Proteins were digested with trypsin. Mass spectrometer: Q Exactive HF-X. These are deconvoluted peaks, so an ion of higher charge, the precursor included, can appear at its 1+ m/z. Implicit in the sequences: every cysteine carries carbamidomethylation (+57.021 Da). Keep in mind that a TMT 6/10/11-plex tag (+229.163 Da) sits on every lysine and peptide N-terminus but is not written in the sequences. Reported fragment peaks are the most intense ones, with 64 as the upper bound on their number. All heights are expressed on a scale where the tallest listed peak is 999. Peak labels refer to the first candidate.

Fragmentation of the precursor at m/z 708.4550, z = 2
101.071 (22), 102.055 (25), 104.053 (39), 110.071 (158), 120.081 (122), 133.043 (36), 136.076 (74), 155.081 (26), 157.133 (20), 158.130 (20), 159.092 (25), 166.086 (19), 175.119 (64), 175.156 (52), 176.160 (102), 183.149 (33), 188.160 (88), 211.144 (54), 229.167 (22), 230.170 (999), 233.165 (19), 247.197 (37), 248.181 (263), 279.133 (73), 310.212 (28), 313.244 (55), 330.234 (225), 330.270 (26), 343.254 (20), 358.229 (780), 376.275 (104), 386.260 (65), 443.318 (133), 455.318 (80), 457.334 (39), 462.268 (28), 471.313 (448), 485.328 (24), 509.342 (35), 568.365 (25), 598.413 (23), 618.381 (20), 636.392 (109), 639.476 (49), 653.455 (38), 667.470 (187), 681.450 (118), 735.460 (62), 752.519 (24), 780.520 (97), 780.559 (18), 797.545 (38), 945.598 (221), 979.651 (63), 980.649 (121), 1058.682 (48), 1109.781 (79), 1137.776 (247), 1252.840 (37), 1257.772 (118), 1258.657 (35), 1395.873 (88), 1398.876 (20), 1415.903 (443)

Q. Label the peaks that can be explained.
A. 279.133 (y2), 636.392 (y3), 735.460 (y4), 945.598 (y6), 1058.682 (y7), 358.229 (b1), 471.313 (b2), 568.365 (b3), 681.450 (b4), 780.520 (b5), 1137.776 (b6), 618.381 (y3-H2O), 330.234 (a1), 443.318 (a2), 653.455 (a4), 752.519 (a5), 1109.781 (a6), 1415.903 (parent), 310.212 (int(PLV)), 667.470 (int(PLVK)), 101.071 (immonium Q), 136.076 (immonium Y), 230.170 (intact tag)

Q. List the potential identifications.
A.
1. QLPLVKPY, probability 98%

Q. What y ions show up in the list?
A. y2, y3, y4, y6 and y7.

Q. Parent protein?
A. Clathrin heavy chain 2 (CLTCL1, P53675), residues 1444 to 1451; it is shared, with other genes numbering 1.

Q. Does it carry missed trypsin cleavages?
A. Zero.